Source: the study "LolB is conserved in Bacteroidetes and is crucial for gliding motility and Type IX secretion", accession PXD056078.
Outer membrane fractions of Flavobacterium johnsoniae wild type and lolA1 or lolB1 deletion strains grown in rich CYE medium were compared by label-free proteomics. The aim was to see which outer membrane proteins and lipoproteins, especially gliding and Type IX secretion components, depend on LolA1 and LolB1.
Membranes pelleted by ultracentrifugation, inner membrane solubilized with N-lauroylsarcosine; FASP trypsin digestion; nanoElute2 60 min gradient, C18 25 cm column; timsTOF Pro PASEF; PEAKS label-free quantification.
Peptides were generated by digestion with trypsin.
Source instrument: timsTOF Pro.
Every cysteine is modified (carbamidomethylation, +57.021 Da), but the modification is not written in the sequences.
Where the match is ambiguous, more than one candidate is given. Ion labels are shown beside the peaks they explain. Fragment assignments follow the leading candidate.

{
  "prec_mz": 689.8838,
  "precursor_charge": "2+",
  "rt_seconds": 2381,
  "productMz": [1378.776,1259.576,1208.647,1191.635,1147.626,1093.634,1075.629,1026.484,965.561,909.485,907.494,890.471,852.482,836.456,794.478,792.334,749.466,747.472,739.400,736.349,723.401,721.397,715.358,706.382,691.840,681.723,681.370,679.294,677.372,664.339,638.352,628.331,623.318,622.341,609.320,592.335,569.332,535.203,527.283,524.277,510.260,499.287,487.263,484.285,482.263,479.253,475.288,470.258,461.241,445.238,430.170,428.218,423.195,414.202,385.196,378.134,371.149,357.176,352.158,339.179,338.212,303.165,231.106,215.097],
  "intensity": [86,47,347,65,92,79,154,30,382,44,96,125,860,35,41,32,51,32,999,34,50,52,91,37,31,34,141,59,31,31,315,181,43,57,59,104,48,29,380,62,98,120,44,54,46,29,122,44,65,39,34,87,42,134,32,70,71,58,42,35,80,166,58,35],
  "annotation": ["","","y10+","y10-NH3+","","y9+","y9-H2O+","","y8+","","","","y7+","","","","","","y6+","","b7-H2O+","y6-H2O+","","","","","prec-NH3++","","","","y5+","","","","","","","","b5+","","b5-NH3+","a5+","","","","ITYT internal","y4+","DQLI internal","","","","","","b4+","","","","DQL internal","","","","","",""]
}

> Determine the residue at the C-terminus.
Lysine, i.e. K.

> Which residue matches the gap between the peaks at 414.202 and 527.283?
The spacing of 113.081 matches leucine or isoleucine (L/I), whose residue mass is 113.084.

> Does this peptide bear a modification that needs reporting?
No, nothing to report.

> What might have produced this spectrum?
{"AVDQLITYTLNK": 0.99}

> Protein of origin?
Uridine phosphorylase (SAMN05444388_110148, A0A1M5SV64), residues 274 to 285.

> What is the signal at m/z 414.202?
The signal at m/z 414.202 corresponds to b4+, namely the first 4 residues (AVDQ), charge 1+.